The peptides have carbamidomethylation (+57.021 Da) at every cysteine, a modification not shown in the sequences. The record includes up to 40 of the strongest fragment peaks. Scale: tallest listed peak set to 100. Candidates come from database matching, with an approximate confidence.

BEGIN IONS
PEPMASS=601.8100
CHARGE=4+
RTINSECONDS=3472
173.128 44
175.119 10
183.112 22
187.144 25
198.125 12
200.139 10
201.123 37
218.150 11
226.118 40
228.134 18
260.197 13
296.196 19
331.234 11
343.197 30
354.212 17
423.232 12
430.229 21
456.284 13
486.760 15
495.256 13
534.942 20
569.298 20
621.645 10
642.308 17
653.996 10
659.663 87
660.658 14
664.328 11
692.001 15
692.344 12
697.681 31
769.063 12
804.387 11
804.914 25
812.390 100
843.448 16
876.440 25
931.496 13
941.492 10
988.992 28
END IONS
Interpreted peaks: [(173.128, "a_2"), (175.119, "y_1"), (183.112, "b_2-H2O"), (198.125, "internal PQ-CO"), (200.139, "internal LN-CO"), (201.123, "b_2"), (226.118, "internal PQ"), (228.134, "internal LN"), (296.196, "b_3-H2O"), (354.212, "internal PQK"), (423.232, "y_3"), (659.663, "y_16+++"), (664.328, "y_10++"), (697.681, "y_17+++"), (769.063, "y_19+++"), (812.390, "y_13++"), (876.440, "y_14++"), (941.492, "y_7"), (988.992, "y_16++")]
Best hit: VTLNPQKPQAEQEENKFTFR [very strong, 99%]
PTMs: none
Molecular formula: C106H166N30O34
Backbone bonds with an ion: 10 of 19
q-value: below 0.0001
Measured neutral mass: 2403.211 Da

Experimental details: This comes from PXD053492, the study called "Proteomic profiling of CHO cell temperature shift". The sample was sourced from Cricetulus griseus. Sample details: strain: CHO-K1 (monoclonal antibody producing); material: cells; medium: SFM-II; treatment: 37 °C (no shift). Peptides were produced with trypsin as the protease. Acquisition details: instrument Orbitrap Eclipse, fragmentation HCD.